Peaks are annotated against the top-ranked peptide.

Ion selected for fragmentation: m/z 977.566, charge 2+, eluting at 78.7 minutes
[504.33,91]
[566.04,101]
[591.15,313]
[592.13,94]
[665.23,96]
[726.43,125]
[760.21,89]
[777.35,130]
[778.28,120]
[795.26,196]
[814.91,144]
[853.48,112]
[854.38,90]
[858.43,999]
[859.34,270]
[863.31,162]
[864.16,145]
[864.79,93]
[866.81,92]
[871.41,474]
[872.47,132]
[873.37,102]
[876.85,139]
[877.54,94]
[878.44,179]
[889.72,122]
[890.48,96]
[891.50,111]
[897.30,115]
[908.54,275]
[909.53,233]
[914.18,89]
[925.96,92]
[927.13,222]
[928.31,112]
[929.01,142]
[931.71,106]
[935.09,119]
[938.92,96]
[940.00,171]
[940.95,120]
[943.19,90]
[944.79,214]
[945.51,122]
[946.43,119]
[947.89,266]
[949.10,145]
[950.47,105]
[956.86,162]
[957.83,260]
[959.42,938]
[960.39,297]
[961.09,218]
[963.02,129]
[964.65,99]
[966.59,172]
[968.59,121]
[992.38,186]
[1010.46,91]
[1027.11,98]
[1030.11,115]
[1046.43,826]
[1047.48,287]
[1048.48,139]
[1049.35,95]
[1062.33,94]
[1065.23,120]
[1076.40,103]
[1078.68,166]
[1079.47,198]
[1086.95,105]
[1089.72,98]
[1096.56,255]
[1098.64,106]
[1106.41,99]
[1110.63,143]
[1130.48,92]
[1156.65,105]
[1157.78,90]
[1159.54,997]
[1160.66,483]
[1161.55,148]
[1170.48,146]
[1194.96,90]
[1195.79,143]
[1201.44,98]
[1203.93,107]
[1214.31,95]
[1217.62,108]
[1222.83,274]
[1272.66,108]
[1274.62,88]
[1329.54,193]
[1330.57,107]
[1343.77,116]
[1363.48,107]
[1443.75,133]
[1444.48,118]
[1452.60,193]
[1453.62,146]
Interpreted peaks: y4 (504.33), y5 +S (591.15), y8 +PAV (858.43), y9 +T (959.42), y10 +S (1046.43), y11 +L (1159.54), y12 +I (1272.66), y14 +NG (1443.75), y17^2 +IGQ (871.41), b9 (908.54), b11 +ST (1096.56), b7-NH3 (665.23), b8-H2O (777.35), b11-NH3 (1079.47), p-H2O^2 (968.59), y5 M+1 (592.13), y8 M+1 (859.34), y9 M+1 (960.39), y10 M+1 (1047.48), y11 M+1 (1160.66)
Peptide: LVIGQNGILSTPAVSCIIR
Match probability: 99%
Modified residues: none
Calculated mass: 1953.1081 Da
Stretches of unproven order: L1-V2, I3-Q5, N6-G7, P12-V14, C16-R19

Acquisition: Cleaved with trypsin. Fragmentation | CID. Low-resolution MS/MS; allow 0.5 m/z on fragment masses.